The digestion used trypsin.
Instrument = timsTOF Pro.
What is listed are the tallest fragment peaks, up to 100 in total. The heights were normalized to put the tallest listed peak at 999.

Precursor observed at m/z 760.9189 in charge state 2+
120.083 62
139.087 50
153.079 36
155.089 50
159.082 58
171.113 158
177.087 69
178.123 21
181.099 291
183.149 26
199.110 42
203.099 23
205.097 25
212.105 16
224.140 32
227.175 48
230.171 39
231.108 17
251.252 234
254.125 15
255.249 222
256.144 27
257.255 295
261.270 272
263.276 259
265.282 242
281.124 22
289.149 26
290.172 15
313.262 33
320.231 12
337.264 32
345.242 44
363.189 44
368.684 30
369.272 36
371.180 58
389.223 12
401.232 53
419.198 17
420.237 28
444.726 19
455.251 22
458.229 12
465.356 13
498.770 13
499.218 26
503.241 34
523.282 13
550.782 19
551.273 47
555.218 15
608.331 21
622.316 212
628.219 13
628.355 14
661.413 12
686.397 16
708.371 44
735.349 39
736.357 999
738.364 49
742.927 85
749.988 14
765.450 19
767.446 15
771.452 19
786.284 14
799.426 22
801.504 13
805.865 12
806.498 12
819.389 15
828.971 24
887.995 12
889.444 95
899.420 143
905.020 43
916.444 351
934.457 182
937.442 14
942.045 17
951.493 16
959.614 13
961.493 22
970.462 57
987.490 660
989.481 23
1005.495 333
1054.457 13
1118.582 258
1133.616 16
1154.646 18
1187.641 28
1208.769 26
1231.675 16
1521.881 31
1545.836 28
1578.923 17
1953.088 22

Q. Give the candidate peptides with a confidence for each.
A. (tmtpro)-DMANPTALLLSA
ID confidence: very high, 99%

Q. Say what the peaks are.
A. 177.09 (y2), 290.17 (y3), 420.24 (b1), 551.27 (b2), 622.32 (b3), 736.36 (b4), 934.46 (b6), 1005.50 (b7), 1118.58 (b8), 1231.68 (b9), 916.44 (b6-H2O), 987.49 (b7-H2O), 523.28 (a2), 227.18 (LL internal)

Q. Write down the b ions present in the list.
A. b1, b2, b3, b4, b6, b7, b8 and b9.

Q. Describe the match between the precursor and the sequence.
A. The theoretical m/z is 760.9193, which gives an error of -0.5 ppm.